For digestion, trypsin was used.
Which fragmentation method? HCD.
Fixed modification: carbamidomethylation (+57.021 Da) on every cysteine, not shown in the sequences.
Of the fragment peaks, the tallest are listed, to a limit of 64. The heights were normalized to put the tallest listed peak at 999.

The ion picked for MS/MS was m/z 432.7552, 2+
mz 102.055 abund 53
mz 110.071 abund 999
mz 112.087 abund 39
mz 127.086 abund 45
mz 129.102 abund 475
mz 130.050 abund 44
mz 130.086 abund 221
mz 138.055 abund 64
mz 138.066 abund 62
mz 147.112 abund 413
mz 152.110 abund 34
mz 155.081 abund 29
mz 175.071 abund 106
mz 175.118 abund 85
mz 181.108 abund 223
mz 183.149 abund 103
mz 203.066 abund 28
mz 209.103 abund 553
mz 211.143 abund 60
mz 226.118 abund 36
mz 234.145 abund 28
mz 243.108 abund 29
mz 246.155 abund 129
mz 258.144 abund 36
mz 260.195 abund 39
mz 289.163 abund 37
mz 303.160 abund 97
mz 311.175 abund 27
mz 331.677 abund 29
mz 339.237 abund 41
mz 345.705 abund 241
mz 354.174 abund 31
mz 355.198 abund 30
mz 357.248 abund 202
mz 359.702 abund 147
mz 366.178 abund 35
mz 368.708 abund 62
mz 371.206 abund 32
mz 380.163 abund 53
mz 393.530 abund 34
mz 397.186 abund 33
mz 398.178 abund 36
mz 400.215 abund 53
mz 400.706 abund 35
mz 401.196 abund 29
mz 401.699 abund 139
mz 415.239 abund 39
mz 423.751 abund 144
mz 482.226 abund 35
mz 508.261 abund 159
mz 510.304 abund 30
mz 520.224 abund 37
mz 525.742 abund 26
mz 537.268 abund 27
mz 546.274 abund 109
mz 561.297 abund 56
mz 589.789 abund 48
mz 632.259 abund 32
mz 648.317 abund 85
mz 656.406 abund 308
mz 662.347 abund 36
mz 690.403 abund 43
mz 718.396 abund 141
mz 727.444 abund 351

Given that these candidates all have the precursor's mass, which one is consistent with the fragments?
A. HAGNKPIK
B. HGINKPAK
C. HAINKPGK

Answer: A

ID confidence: 99%
Explained peaks: 147.11 is y1 | 260.20 is y2 | 357.25 is y3 | 656.41 is y6 | 727.44 is y7 | 209.10 is b2 | 380.16 is b4 | 508.26 is b5 | 303.16 is b6 2+ | 718.40 is b7 | 359.70 is b7 2+ | 129.10 is y1-H2O | 130.09 is y1-NH3 | 339.24 is y3-H2O | 181.11 is a2 | 690.40 is a7 | 423.75 is precursor-H2O 2+ | 183.15 is PI-CO internal | 211.14 is PI internal | 243.11 is AGN internal | 110.07 is Imm-H